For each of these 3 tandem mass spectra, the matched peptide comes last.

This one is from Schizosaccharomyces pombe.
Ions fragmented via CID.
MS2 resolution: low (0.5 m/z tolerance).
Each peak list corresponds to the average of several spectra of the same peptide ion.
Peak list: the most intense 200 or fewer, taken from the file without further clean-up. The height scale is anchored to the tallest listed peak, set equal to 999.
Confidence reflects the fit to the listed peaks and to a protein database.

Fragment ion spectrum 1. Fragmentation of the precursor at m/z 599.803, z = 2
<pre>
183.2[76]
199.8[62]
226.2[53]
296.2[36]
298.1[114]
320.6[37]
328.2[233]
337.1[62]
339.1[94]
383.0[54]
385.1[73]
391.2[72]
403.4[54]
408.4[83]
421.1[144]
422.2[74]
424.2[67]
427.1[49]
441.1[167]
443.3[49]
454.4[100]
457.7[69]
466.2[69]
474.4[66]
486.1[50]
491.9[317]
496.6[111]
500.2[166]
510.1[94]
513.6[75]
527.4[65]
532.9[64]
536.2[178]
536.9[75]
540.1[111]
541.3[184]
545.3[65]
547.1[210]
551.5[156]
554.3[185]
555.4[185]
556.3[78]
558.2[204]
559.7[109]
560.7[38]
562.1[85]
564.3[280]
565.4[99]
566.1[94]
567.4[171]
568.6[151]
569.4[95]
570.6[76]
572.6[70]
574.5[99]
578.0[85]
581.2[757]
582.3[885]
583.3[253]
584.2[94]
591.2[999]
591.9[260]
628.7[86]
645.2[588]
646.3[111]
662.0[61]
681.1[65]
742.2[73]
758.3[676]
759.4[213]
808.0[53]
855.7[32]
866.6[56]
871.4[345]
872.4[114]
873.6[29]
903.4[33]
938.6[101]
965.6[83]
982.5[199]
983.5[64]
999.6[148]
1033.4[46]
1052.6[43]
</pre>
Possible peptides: {"AQQILSHC(cam)NK": "99%"}
Fragment matches: 328.2 = b3+, 421.1 = y3+, 424.2 = b4-NH3+, 441.1 = b4+, 500.2 = y8++, 536.2 = b5-H2O+, 540.1 = y4-H2O+, 554.3 = b5+, 558.2 = y4+, 564.3 = y9++, 645.2 = y5+, 646.3 = y5+ 13C, 758.3 = y6+, 759.4 = y6+ 13C, 871.4 = y7+, 872.4 = y7+ 13C, 999.6 = y8+, 1052.6 = b9+

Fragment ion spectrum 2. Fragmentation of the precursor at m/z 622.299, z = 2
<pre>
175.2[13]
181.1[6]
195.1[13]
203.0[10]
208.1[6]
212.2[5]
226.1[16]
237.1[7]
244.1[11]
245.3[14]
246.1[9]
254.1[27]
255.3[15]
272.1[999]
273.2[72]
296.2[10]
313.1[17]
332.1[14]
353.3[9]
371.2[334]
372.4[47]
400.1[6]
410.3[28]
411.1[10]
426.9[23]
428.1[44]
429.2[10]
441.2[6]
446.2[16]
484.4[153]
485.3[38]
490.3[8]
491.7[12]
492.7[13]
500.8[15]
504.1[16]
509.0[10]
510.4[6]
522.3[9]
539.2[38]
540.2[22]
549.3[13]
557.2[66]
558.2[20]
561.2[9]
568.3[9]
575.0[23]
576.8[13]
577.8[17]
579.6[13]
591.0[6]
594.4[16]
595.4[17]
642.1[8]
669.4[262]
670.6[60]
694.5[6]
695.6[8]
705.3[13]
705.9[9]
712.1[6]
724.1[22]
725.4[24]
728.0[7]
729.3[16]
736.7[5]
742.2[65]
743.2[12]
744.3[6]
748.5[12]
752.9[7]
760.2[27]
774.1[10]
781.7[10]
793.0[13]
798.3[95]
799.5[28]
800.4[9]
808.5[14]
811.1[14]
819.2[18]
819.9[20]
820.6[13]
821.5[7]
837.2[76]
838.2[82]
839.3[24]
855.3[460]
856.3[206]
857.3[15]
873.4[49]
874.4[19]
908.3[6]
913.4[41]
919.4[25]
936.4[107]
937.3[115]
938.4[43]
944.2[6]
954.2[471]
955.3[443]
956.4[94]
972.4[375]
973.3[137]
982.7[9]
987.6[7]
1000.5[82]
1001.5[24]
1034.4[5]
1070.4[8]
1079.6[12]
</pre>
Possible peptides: {"ENSDEGQLVPR": "99%"}
Fragment matches: 254.1 = y2-H2O+, 272.1 = y2+, 371.2 = y3+, 372.4 = y3+ 13C, 428.1 = b4-H2O+, 484.4 = y4+, 485.3 = y4+ 13C, 557.2 = b5-H2O+, 669.4 = y6+, 670.6 = y6+ 13C, 742.2 = b7-H2O+, 760.2 = b7+, 798.3 = y7+, 855.3 = b8-H2O+, 873.4 = b8+, 874.4 = b8+ 13C, 913.4 = y8+, 972.4 = b9+, 973.3 = b9+ 13C, 1000.5 = y9+, 1001.5 = y9+ 13C

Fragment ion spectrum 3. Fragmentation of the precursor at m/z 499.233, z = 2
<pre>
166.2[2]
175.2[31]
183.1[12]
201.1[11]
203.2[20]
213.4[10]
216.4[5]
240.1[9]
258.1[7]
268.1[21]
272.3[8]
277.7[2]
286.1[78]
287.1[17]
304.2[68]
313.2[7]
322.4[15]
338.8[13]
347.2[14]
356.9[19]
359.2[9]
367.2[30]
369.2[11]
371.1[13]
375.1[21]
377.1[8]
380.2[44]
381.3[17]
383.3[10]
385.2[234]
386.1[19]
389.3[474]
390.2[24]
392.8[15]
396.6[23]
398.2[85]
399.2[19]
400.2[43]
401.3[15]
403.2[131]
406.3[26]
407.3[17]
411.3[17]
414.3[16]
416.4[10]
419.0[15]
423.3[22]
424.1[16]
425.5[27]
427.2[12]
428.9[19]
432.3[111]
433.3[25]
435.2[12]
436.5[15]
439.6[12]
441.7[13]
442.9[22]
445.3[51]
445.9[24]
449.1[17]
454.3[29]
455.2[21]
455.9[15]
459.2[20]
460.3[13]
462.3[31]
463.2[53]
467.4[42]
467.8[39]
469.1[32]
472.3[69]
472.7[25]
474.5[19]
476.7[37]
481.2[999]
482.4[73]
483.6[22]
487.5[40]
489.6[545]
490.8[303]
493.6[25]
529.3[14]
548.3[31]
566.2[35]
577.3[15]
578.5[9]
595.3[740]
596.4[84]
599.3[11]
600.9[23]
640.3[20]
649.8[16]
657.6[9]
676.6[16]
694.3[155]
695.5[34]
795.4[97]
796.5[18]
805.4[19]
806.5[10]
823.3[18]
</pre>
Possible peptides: {"DSTVYQER": "99%"}
Fragment matches: 203.2 = b2+, 385.2 = b4-H2O+, 386.1 = b4-H2O+ 13C, 389.3 = y6-H2O++, 398.2 = y6++, 403.2 = b4+, 432.3 = y3+, 433.3 = y3+ 13C, 548.3 = b5-H2O+, 566.2 = b5+, 595.3 = y4+, 596.4 = y4+ 13C, 694.3 = b6+ or y5+, 795.4 = y6+, 796.5 = y6+ 13C